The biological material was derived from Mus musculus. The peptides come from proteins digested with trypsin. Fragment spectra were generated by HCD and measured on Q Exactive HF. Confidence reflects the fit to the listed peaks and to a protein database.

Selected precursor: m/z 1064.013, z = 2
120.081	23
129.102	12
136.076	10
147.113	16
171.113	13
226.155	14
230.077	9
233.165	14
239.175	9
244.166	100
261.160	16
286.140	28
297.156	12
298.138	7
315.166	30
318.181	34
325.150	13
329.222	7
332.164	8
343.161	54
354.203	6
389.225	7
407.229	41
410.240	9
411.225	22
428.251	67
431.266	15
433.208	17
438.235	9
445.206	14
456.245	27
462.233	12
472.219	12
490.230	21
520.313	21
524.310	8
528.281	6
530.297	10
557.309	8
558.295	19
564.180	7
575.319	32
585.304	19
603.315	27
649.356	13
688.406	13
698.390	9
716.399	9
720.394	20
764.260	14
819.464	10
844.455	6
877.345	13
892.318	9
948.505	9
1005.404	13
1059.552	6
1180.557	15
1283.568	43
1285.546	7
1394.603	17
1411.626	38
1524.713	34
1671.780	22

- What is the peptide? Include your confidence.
  LGDGLFLQCCEEVAELYPK 0.99

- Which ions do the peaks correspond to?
  244.166 [y(2)]; 428.251 [a(5)]; 343.161 [b(4)]; 1283.568 [y(11)]; 407.229 [y(3)]; 1411.626 [y(12)]; 1524.713 [y(13)]; 318.181 [int. GLF]; 575.319 [a(6)]; 315.166 [a(4)]; 286.140 [b(3)]; 603.315 [b(6)]; 456.245 [b(5)]; 120.081 [imm(F)]; 1671.780 [y(14)]; 520.313 [y(4)]; 720.394 [y(6)]; 585.304 [b(6)-18]; 1394.603 [y(12)-17]; 433.208 [int. DGLF]; 147.113 [y(1)]; 261.160 [int. LF]; 1180.557 [y(10)]; 431.266 [int. GLFL]; 226.155 [y(2)-18]; 233.165 [int. LF-28]; 688.406 [a(7)]; 649.356 [y(5)]; 325.150 [b(4)-18]; 171.113 [b(2)]; 129.102 [y(1)-18]; 819.464 [y(7)]; 136.076 [imm(Y)]; 698.390 [b(7)-18]; 948.505 [y(8)]; 716.399 [b(7)]; 438.235 [b(5)-18]; 230.077 [int. GDG]; 844.455 [b(8)]

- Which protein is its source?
  Isocitrate dehydrogenase [NAD] subunit, mitochondrial (Idh3b, Q91VA7), residues 223 to 241.

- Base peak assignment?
  m/z 244.166 represents y(2), namely the last 2 residues (PK), charge 1+.

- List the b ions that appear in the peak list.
  b2, b3, b4, b5, b6, b7 and b8.

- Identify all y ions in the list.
  y1, y2, y3, y4, y5, y6, y7, y8, y10, y11, y12, y13 and y14.